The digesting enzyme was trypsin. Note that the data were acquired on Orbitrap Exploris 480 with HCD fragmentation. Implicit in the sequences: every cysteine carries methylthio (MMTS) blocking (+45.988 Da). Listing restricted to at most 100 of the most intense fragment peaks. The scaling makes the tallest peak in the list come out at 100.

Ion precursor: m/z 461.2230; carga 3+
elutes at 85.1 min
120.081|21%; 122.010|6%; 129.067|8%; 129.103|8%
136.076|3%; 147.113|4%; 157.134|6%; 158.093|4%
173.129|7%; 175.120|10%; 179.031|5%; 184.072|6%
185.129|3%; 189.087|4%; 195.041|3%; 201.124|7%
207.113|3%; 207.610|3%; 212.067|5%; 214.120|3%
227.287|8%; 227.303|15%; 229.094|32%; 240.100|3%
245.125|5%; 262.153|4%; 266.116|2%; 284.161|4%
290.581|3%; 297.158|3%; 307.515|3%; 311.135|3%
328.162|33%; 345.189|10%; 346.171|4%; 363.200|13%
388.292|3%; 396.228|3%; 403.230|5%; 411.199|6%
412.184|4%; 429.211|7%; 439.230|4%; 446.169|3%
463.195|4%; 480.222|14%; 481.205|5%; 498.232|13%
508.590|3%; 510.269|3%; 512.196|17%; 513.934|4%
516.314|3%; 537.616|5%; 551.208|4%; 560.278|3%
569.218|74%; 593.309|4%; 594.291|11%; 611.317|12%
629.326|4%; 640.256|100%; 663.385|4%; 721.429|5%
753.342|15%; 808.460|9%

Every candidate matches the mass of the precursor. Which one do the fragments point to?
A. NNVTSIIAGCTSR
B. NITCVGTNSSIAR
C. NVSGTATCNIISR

A

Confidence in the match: 99%
Labelled peaks: 129.07 internal AG, 157.13 internal IA-CO, 158.09 y1-NH3, 173.13 internal VT-CO, 175.12 y1, 185.13 internal IA, 189.09 internal TS, 201.12 internal VT, 212.07 b2-NH3, 214.12 internal NV, 229.09 b2, 245.13 y2-NH3, 262.15 y2, 311.14 b3-NH3, 328.16 b3, 345.19 y3-H2O, 346.17 y3-NH3, 363.20 y3, 411.20 b4-H2O, 412.18 b4-NH3, 429.21 b4, 498.23 b5-H2O, 512.20 y4, 551.21 y5-H2O, 569.22 y5, 611.32 b6-H2O, 629.33 b6, 640.26 y6, 753.34 y7